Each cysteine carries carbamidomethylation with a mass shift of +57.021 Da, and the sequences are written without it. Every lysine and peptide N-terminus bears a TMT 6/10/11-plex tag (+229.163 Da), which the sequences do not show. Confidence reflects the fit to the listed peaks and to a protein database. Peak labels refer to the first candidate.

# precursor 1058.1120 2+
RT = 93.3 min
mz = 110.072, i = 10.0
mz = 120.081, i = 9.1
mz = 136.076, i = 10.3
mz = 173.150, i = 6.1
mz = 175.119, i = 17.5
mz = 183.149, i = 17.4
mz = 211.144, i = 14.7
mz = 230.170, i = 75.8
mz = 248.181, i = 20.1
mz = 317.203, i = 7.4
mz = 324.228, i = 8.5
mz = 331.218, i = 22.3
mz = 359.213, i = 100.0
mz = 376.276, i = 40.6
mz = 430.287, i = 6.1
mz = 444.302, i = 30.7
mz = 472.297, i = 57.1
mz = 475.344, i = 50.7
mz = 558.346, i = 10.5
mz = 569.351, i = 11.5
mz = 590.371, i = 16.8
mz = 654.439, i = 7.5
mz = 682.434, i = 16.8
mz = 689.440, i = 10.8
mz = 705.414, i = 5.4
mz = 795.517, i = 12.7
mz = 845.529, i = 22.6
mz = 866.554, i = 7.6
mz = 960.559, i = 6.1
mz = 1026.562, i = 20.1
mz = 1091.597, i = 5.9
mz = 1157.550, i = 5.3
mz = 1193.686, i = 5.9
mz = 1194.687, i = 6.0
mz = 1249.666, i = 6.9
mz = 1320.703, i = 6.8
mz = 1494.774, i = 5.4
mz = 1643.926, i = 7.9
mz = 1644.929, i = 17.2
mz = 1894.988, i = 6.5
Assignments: 376.28 = y1 +K; 475.34 = y2 +V; 590.37 = y3 +D; 689.44 = y4 +V; 845.53 = y6 +GV; 960.56 = y7 +D; 1091.60 = y8 +M; 1249.67 = y10 +SA; 1320.70 = y11 +A; 1643.93 = y14 +PIL; 359.21 = b1 +E; 472.30 = b2 +I; 569.35 = b3 +P; 682.43 = b4 +I; 795.52 = b5 +L; 866.55 = b6 +A; 331.22 = a1; 444.30 = a2; 654.44 = a4; 183.15 = int. IP-CO; 211.14 = int. IP; 324.23 = int. IPI; 230.17 = whole tag
Top candidate: EIPILASAMDGVVDVK
Confidence in the match: 99%
Modifications: only the fixed ones
Chemical formula: C89[13C]8H165N19[15N]2O28S
Monoisotopic mass: 2114.2063 Da
Explained intensity: 77%
Residues whose order the peaks leave open: S7-A8, G11-V12

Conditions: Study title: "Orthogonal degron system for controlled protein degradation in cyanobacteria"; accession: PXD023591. The analysed material came from Synechococcus elongatus PCC 7942 = FACHB-805. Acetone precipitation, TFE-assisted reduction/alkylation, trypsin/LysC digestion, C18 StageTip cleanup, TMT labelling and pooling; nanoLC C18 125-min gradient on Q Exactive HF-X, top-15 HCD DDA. The sample: strain: PCC 7942; method: TMT labelling, nanoLC-MS/MS Q Exactive HF-X, HCD DDA; mixed conditions: uninduced, 2 h induced, 4 h induced degron system (3 replicates each). The proteins were cleaved with trypsin.